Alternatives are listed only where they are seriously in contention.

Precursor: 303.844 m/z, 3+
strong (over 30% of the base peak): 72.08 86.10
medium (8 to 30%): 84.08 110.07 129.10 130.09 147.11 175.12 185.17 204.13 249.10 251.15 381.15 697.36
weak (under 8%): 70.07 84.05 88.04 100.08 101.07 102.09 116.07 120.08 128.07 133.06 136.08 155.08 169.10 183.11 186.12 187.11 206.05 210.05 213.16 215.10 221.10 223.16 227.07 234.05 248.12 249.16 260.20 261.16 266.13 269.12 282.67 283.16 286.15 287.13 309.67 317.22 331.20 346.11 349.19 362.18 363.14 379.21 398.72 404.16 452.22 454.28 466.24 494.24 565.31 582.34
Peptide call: LVDQHLGK
Confidence: 99%
Molecular formula: C40H68N12O12
Monoisotopic mass: 908.5080 Da
Backbone bonds with an ion: 7 of 7
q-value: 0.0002
Protein match: Myosin-4 (unc-54, P02566)
Species: Caenorhabditis elegans
Precursor neutral mass: 908.510 Da
Order taken from the database: none
Peak assignments:
86.10 immonium L/I
72.08 immonium V
129.10 y1-H2O
84.08 immonium K-NH3
185.17 a2
110.07 immonium H
147.11 y1
204.13 y2
381.15 int DQH
130.09 y1-NH3
251.15 int HL
697.36 y6
454.28 y4
187.11 y2-NH3
317.22 y3
349.19 y6 2+
88.04 immonium D
283.16 y5-NH3 2+
223.16 int HL-CO
84.05 immonium Q-NH3
565.31 y5-NH3
494.24 int DQHL
186.12 y2-H2O
266.13 int QH
213.16 b2
215.10 int VD
101.07 immonium Q
582.34 y5
379.21 int QHL
398.72 y7 2+

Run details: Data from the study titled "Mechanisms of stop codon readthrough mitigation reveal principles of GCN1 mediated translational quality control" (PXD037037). The study covers Caenorhabditis elegans and Homo sapiens. The sample was digested using trypsin. Mass spectrometer: Q Exactive HF. Fragmentation method: HCD.